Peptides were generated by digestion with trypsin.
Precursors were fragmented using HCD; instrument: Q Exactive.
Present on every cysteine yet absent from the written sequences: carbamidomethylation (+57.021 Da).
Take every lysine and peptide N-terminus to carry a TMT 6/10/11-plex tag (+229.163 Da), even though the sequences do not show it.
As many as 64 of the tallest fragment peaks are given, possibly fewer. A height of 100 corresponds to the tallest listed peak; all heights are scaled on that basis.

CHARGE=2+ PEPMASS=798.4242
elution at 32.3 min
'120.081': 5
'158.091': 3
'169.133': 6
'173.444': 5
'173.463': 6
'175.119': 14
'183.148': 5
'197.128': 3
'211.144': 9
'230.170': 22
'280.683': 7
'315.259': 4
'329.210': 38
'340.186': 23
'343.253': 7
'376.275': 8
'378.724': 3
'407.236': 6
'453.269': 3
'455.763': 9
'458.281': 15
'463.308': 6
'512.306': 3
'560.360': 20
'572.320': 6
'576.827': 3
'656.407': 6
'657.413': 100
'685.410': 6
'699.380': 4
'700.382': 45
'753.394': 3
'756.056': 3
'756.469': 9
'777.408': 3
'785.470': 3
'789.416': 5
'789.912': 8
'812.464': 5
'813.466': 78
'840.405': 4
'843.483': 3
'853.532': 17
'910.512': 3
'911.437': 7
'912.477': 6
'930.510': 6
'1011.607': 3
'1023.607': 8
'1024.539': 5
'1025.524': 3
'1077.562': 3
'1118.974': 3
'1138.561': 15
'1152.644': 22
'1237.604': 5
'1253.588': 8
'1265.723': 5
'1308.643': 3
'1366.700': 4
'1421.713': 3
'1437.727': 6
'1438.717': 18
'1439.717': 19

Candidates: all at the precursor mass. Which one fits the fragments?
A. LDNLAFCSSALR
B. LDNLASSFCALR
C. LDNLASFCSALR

Choice B, LDNLASSFCALR.

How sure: 99%
Peak assignments: {"120.081": "imm(F)", "158.091": "y1-NH3+", "175.119": "y1+", "230.170": "whole tag", "315.259": "a1+", "343.253": "b1+", "458.281": "b2+", "572.320": "b3+", "657.413": "a4+", "685.410": "b4+", "789.416": "parent-H2O++", "789.912": "parent-NH3++", "840.405": "y7+", "843.483": "b6+", "911.437": "y8+", "930.510": "b7+", "1024.539": "y9+", "1077.562": "b8+", "1138.561": "y10+", "1237.604": "b9+", "1253.588": "y11+", "1308.643": "b10+", "1421.713": "b11+"}